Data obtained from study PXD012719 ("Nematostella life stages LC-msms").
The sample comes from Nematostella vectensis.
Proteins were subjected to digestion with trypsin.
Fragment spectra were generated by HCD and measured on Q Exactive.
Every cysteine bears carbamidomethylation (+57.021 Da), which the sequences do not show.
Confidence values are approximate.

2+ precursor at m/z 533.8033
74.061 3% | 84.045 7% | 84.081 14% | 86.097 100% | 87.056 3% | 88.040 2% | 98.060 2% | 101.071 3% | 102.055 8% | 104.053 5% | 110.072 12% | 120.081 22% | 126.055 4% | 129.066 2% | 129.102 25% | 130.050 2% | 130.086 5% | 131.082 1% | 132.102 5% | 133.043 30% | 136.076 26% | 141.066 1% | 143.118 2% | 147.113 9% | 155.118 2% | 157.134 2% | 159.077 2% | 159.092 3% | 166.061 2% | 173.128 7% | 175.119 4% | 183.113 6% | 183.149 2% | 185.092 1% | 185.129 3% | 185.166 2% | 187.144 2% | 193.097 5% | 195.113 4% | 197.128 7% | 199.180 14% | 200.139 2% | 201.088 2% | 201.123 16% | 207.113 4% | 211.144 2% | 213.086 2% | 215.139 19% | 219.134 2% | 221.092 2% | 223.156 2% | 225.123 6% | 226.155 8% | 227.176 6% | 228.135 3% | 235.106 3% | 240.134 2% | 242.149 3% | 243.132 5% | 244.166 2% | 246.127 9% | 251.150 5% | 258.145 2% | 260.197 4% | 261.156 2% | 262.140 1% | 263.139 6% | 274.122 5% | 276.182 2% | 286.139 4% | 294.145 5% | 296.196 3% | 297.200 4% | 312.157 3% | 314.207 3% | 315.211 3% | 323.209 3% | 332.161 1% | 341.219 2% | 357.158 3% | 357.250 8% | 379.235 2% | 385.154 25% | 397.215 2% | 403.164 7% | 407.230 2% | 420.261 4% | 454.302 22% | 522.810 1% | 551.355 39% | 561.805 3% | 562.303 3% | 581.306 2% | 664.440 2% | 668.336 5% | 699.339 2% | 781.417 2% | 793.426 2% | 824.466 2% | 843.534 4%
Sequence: ELCLPPPKL - firm
Modifications: only the fixed ones; Elemental formula: C49H83N11O13S; Monoisotopic mass: 1065.5893 Da; Share of listed intensity explained: 48%; Backbone bonds with an ion: 7 of 8; Source protein: 4-hydroxy-4-methyl-2-oxoglutarate aldolase (NEMVEDRAFT_v1g131218, A7STJ3); Protein's organism: Nematostella vectensis; Neutral mass: 1065.592 Da; Stretches of unproven order: E1-L2
Peak labels:
132.10,y1
260.20,y2
357.25,y3
454.30,y4
551.36,y5
276.18,y5++
664.44,y6
824.47,y7
243.13,b2
403.16,b3
225.12,b2-H2O
385.15,b3-H2O
102.06,a1
215.14,a2
323.21,int PPK
420.26,int PPPK
84.05,imm. E-H2O
84.08,imm. K-NH3
86.10,imm. L/I
133.04,imm. C(cam)